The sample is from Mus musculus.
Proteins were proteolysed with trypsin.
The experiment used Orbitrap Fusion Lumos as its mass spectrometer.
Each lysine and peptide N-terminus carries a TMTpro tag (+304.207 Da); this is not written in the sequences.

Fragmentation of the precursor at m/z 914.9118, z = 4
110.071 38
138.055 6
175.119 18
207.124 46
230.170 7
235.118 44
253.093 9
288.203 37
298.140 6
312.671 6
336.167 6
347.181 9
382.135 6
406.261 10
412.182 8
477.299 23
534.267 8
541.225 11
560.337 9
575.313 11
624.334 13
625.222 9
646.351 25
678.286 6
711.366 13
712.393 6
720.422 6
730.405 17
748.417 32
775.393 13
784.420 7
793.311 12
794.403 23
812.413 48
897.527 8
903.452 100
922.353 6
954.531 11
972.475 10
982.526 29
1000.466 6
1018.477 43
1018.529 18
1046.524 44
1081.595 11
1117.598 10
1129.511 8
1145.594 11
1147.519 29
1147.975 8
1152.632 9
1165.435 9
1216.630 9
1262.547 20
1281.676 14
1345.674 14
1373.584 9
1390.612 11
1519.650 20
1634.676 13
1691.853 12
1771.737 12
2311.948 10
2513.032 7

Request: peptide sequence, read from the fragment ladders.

With a charge of 4+, the precursor at m/z 914.9118 amounts to 3655.618 Da as a neutral molecule.

Start at 19.018 (water plus a proton) and follow the y series from the C-terminus:
y1 175.119: +156.101 = R
y2 288.203: +113.084 = L/I
y ion 575.313: +287.110 = a gap, perhaps T + W
y ion 646.351: +71.038 = A
y ion 775.393: +129.042 = E
y ion 903.452: +128.059 = a gap, perhaps Q, or A + G
y ion 1018.477: +115.025 = a gap consistent with D
y ion 1147.519: +129.042 = E
y ion 1262.547: +115.028 = D
y ion 1390.612: +128.065 = Q
y ion 1519.650: +129.038 = E
y ion 1634.676: +115.026 = D
y ion 1771.737: +137.061 = H
y ion 2311.948: +540.211 = unidentified residues
Last y ion to whole peptide (MH+): 1344.68 = unidentified residues

We read the b series from the N-terminus, starting from a proton (1.007):
b1 406.261: +405.254 = T with the terminal +304.21
b2 477.299: +71.038 = A
b3 624.334: +147.035 = M(+15.99)
b4 711.366: +87.032 = S
b5 812.413: +101.047 = T
b7 1046.524: +234.111 = a gap, perhaps A + Y, or F + S, or H + P
b8 1145.594: +99.070 = V
b9 1216.630: +71.036 = A
b10 1345.674: +129.044 = E

Together the steps give TAM[+15.9949]ST[gap 234.111]VAE[gap 540.211]HDEQDE[gap 115.025][gap 128.059]EA[gap 287.110]LR, with each open stretch written as its mass. Any L could be I.

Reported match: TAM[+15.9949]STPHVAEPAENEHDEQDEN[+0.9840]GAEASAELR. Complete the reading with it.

PH weighs 234.112, for the gap of 234.111.
PAENE weighs 540.218, for the gap of 540.211.
N[+0.9840] weighs 115.027, for the gap of 115.025.
GA weighs 128.059, for the gap of 128.059.
SAE weighs 287.112, for the gap of 287.110.
Whole peptide: calculated 3655.614 Da, measured 3655.618.

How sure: 0.99
What each peak is: 110.071 = immonium H | 175.119 = y1 | 207.124 = int. PH-CO | 235.118 = int. PH | 253.093 = int. HD | 288.203 = y2 | 298.140 = int. AEP | 336.167 = int. TPH | 382.135 = int. EHD | 406.261 = b1 | 412.182 = int. PAEN | 477.299 = b2 | 534.267 = int. PHVAE | 541.225 = int. PAENE | 560.337 = b3-CH4SO | 575.313 = y5 | 624.334 = b3 | 646.351 = y6 | 678.286 = int. PAENEH | 711.366 = b4 | 748.417 = b5-CH4SO | 775.393 = y7 | 784.420 = a5 | 794.403 = b5-H2O | 812.413 = b5 | 903.452 = y9 | 982.526 = b7-CH4SO | 1000.466 = y10-H2O | 1018.477 = y10 | 1018.529 = a7 | 1046.524 = b7 | 1081.595 = b8-CH4SO | 1117.598 = a8 | 1129.511 = y11-H2O | 1145.594 = b8 | 1147.519 = y11 | 1147.975 = y21-NH3++ | 1152.632 = b9-CH4SO | 1216.630 = b9 | 1262.547 = y12 | 1281.676 = b10-CH4SO | 1345.674 = b10 | 1373.584 = y13-NH3 | 1390.612 = y13 | 1519.650 = y14 | 1634.676 = y15 | 1771.737 = y16 | 2311.948 = y21